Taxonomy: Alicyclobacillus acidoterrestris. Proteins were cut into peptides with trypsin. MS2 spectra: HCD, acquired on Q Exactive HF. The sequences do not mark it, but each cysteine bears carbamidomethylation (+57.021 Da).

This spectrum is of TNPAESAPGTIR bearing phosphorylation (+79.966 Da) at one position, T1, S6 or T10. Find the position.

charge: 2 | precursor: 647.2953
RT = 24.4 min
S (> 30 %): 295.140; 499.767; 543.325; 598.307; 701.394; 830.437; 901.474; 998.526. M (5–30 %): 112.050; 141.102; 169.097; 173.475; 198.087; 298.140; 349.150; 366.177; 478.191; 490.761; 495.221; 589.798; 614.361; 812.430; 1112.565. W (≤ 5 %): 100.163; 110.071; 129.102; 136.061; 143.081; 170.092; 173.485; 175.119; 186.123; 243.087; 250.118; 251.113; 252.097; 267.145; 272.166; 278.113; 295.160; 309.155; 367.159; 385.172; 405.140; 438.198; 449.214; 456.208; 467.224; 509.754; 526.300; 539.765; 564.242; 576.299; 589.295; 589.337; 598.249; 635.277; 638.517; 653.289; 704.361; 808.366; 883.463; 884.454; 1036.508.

The fragment evidence, y7 at 701.394, y8 at 830.437 and y9 at 901.474, agrees with T1 but not with S6. The modification must be on T1, not on T10, to fit y7 at 701.394, y8 at 830.437 and y9 at 901.474. It sits on T1: T[+79.9663]NPAESAPGTIR.

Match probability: 0.99
Fragment ions: 598.31 is parent-H3PO4++; 901.47 is y9; 830.44 is y8; 701.39 is y7; 543.33 is y5; 998.53 is y10; 295.14 is b3-H3PO4; 499.77 is y10++; 198.09 is b2-H3PO4; 614.36 is y6; 298.14 is internal PAE; 169.10 is internal PA; 366.18 is b4-H3PO4; 495.22 is b5-H3PO4; 812.43 is y8-H2O; 1112.57 is y11; 490.76 is y10-H2O++; 141.10 is internal PA-CO; 175.12 is y1; 653.29 is b7-H3PO4; 456.21 is internal PAESA; 526.30 is y5-NH3; 883.46 is y9-H2O; 385.17 is internal PAES; 884.45 is y9-NH3